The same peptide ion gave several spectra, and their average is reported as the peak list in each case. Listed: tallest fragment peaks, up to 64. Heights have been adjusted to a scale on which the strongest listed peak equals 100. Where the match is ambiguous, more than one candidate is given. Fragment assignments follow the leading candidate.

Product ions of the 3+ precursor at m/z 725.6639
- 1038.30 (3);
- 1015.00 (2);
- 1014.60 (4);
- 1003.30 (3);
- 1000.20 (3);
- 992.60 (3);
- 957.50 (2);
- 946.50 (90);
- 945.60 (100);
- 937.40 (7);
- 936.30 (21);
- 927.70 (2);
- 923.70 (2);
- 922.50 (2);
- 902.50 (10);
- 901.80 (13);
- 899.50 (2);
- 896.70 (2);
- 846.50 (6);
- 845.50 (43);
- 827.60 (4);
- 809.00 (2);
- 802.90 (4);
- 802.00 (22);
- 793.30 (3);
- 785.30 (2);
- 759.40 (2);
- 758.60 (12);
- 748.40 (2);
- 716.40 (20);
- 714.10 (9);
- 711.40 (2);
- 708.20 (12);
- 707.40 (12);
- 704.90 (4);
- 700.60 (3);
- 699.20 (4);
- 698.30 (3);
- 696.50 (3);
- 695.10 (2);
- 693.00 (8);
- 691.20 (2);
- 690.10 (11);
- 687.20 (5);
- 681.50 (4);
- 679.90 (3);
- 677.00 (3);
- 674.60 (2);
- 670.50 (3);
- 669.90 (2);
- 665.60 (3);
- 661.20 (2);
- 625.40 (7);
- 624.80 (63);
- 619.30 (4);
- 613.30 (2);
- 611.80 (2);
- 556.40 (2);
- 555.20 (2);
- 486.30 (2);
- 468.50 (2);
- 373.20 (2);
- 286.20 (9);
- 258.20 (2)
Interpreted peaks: {"y13++": 758.60, "y14++": 802.00, "y15++": 845.50, "y16++": 901.80, "y17++": 945.60, "b2": 286.20, "b3": 373.20, "y17-H2O++": 936.30, "y17-H2O+++": 624.80, "a2": 258.20}
What it could be:
1) VWSLSSGEC(cam)VATLDNHEDR (confidence 99%)
Theoretical neutral mass: 2173.9698 Da
Intensity explained: 49%
Bond coverage: 5 of 18
Species: Schizosaccharomyces pombe

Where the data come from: The sample analysed here came from Schizosaccharomyces pombe. Precursors were fragmented using CID. Fragment m/z values are accurate only to about 0.5.